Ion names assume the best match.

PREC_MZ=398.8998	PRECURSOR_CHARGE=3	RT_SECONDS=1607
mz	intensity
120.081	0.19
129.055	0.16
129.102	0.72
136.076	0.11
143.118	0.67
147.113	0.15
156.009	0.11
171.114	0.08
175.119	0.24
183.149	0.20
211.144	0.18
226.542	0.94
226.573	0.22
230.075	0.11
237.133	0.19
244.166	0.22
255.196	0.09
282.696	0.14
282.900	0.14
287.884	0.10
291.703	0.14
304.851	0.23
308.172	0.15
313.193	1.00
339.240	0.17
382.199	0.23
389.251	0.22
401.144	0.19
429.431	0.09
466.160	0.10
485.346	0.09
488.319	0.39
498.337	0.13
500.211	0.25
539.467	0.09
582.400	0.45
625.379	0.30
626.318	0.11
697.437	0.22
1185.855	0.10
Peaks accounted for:
y1: 147.11
y2: 244.17
y4: 485.35
y5: 582.40
y5++: 291.70
b2: 230.08
b4: 401.14
b5: 500.21
y1-H2O: 129.10
Call: NDGNVLPLKPK (prob. 0.99)
Modified residues: none
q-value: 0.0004
Order taken from the database: N1-D2, G3-N4, L8-K9

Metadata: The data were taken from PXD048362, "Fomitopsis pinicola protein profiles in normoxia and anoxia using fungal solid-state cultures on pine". The sample analysed here came from Fomitopsis pinicola. Proteins run briefly into SDS-PAGE, excised as a single band, trypsin digested; peptides analysed by LC-MS/MS on an Orbitrap (Q-Exactive HF / Exploris 480). Cleaved with trypsin. MS/MS acquired on Orbitrap Exploris 480.